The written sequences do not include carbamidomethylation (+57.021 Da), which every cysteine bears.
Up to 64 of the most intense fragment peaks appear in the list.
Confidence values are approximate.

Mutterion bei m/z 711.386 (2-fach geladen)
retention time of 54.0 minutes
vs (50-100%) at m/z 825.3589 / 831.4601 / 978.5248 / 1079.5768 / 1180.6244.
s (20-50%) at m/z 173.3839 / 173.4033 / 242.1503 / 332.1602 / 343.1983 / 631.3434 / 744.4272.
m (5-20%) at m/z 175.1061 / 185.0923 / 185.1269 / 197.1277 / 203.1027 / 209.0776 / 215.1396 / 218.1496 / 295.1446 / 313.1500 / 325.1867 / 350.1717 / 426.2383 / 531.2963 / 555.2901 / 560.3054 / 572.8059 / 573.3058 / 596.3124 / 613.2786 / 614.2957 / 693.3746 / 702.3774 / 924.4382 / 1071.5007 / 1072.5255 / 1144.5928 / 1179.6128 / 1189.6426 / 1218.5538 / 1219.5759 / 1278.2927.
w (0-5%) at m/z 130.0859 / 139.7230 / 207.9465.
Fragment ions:
218.1496  y2
560.3054  y5
631.3434  y6
744.4272  y7
831.4601  y8
978.5248  y9
1079.5768  y10
1180.6244  y11
242.1503  b3
343.1983  b4
130.0859  y1-NH3
325.1867  b4-H2O
426.2383  b5-H2O
573.3058  b6-H2O
702.3774  precursor-H2O++
185.0923  internal TT-H2O
185.1269  internal AL
197.1277  internal LT-H2O
203.1027  internal TT
215.1396  internal LT
332.1602  internal TTF-H2O
350.1717  internal TTF
Best hit: GALTTFSIANDLAK, 99%
Modified residues: none
Cleavages seen: 8 of 13
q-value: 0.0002
Source protein: Potassium-transporting ATPase ATP-binding subunit (kdpB2, A0A0D8FT20)
Position in protein: 570-583
Precursor neutral mass: 1420.757 Da

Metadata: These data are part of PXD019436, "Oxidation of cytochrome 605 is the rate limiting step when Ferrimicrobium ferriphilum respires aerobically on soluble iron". The origin of the sample is Ferrimicrobium acidiphilum DSM 19497. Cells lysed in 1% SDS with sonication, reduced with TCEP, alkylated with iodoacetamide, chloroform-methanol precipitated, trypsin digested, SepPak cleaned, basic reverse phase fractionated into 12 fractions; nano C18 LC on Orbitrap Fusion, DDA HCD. Sample details: run type: fraction series; strain: DSM 19497; material: cells; fraction: basic reverse phase fraction 12. Enzymatic digestion was performed using trypsin. The instrument was Orbitrap Fusion, and the fragmentation method was HCD.